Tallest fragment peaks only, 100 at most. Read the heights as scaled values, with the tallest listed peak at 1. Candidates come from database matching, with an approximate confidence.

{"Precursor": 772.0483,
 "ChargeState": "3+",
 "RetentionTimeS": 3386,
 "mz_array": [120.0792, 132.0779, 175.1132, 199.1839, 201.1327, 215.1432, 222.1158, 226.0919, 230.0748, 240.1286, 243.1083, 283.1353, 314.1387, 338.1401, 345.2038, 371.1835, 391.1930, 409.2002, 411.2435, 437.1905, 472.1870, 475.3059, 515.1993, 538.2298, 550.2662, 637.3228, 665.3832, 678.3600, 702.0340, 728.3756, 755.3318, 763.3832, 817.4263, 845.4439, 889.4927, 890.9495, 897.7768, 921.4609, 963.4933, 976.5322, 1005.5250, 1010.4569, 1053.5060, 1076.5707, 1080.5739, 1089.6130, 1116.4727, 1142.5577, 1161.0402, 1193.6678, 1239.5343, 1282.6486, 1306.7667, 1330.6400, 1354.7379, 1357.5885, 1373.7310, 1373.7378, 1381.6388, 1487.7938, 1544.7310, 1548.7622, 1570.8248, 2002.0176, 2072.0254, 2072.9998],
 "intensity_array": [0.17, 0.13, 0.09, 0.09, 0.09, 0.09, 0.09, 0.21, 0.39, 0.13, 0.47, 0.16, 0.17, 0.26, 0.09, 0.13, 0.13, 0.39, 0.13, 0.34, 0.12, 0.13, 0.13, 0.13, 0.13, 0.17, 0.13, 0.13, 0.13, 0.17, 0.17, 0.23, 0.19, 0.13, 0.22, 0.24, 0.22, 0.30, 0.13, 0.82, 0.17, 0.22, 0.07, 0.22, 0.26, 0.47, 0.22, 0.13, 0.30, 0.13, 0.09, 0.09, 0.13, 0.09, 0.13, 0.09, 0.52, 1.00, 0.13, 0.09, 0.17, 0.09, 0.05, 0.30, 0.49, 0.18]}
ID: NQAGYFM[Oxidation]LPTVITDIKDESR
Probability: 90%
PTMs: oxidation on M7 | Formula: C101H160N26O34S | Calculated monoisotopic mass: 2313.1311 Da | Intensity explained: 24% | Cleavages seen: 9 of 19 | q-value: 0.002 | Precursor neutral mass: 2313.123 Da
Annotated peaks: 1373.7310 -> y12, 2072.0254 -> y18, 243.1083 -> b2, 890.9495 -> y15 2+, 1076.5707 -> y9, 817.4263 -> y14 2+, 2072.9998 -> y18 isotope, 120.0792 -> immonium F, 314.1387 -> b3, 391.1930 -> y3, 678.3600 -> y12-H2O 2+, 963.4933 -> y8, 515.1993 -> internal GYFM[Oxidation], 175.1132 -> y1

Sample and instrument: Digestion of the proteins employed trypsin.